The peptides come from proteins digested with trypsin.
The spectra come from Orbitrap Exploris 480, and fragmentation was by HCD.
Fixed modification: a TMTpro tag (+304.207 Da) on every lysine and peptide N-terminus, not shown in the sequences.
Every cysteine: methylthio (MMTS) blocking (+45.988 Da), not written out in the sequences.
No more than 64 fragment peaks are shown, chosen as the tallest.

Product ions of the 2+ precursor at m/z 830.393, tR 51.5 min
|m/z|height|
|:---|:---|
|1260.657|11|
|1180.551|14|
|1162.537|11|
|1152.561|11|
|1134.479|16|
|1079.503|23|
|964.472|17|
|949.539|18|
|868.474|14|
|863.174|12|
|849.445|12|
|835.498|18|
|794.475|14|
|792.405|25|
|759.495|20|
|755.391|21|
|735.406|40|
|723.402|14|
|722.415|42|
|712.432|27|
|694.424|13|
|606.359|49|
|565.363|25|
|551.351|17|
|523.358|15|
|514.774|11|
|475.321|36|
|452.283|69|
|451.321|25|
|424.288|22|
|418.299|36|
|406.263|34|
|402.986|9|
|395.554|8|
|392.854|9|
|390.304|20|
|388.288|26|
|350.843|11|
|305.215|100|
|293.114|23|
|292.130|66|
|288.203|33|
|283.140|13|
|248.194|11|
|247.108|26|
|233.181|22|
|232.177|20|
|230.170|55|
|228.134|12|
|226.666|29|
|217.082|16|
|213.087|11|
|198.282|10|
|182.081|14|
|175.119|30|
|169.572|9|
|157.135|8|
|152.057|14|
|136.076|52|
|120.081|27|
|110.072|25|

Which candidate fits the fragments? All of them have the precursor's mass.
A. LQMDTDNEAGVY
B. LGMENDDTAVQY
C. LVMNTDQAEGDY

Answer: B

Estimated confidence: high
Fragment annotation: 136.08 (Y immonium); 182.08 (y1); 292.13 (y2-H2O); 293.11 (y2-NH3); 305.22 (whole tag); 390.30 (a1); 418.30 (b1); 475.32 (b2); 606.36 (b3); 735.41 (b4); 849.45 (b5); 964.47 (b6); 1079.50 (b7); 1152.56 (a8); 1162.54 (b8-H2O); 1180.55 (b8)